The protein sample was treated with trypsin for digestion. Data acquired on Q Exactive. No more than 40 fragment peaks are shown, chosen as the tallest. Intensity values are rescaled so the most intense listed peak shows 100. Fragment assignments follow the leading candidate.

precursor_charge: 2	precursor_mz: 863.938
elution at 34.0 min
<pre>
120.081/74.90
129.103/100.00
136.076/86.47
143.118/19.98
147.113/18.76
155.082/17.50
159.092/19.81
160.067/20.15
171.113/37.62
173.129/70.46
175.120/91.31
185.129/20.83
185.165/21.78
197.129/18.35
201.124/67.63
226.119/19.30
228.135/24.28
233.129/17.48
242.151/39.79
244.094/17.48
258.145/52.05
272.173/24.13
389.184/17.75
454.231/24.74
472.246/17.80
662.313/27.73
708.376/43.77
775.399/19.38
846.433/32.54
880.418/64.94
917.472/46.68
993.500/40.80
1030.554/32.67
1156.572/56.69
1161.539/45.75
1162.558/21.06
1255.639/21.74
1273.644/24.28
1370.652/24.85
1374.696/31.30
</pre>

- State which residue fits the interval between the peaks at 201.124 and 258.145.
  The difference is 57.021, which corresponds to glycine (G), residue mass 57.021.

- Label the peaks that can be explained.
  y1 +R = 175.120, y6 = 708.376, y8 +GD = 880.418, y9 +I = 993.500, y10 +Y = 1156.572, y11 +V = 1255.639, y12 +D = 1370.652, b2 +SL = 201.124, b3 +G = 258.145, b5 +VD = 472.246, b5-H2O = 454.231, a2 = 173.129, internal-LG-CO = 143.118, internal-LG = 171.113, internal-GDA = 244.094, imm(F) = 120.081, imm(Y) = 136.076

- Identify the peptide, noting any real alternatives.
  1. SLGVDVYIGDATFVDR, 0.99

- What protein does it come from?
  Putative Mercuric reductase (NITMOv2_1011, A0A0K2G917), residues 138 to 153.

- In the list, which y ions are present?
  y1, y6, y8, y9, y10, y11 and y12.